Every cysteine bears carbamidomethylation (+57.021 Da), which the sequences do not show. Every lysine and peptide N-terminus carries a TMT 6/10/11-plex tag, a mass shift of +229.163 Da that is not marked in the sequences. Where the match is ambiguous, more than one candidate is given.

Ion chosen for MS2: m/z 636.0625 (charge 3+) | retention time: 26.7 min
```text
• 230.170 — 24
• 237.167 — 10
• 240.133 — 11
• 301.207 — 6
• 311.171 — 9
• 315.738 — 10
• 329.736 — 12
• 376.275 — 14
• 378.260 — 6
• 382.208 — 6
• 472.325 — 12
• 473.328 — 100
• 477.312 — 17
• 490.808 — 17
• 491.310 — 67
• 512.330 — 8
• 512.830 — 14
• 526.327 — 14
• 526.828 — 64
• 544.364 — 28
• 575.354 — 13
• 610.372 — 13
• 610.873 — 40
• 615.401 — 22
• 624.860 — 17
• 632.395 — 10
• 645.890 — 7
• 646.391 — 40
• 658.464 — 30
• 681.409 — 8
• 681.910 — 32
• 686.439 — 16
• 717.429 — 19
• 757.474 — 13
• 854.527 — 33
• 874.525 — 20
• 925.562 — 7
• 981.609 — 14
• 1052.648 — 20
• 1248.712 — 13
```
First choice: AKPPEAPAAAAPK, 0.99
Mods: only the fixed ones
Calculated monoisotopic mass: 1905.1656 Da
Explained intensity: 83%
Bonds covered: 11 of 12
Protein: Dihydrolipoyllysine-residue succinyltransferase component of 2-oxoglutarate dehydrogenase complex, mitochondrial (DLST, A0ABI8ACZ6)
Location: 158-170
Protein's organism: Felis catus
Neutral mass: 1905.166 Da
Marked peaks: 376.275 (y1), 473.328 (y2), 237.167 (y2^2+), 544.364 (y3), 615.401 (y4), 686.439 (y5), 757.474 (y6), 854.527 (y7), 925.562 (y8), 1248.712 (y11), 624.860 (y11^2+), 301.207 (b1), 658.464 (b2), 329.736 (b2^2+), 378.260 (b3^2+), 981.609 (b5), 491.310 (b5^2+), 1052.648 (b6), 526.828 (b6^2+), 575.354 (b7^2+), 610.873 (b8^2+), 646.391 (b9^2+), 681.910 (b10^2+), 717.429 (b11^2+), 240.133 (int APA), 311.171 (int APAA), 382.208 (int PAAAA), 681.409 (int KPPE), 230.170 (cleaved tag)

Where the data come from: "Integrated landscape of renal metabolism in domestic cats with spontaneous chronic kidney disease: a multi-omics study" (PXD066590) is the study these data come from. organism=Felis catus. Sample details: material: kidney medulla. Protease used: trypsin. Note that the instrument was Orbitrap Fusion Lumos.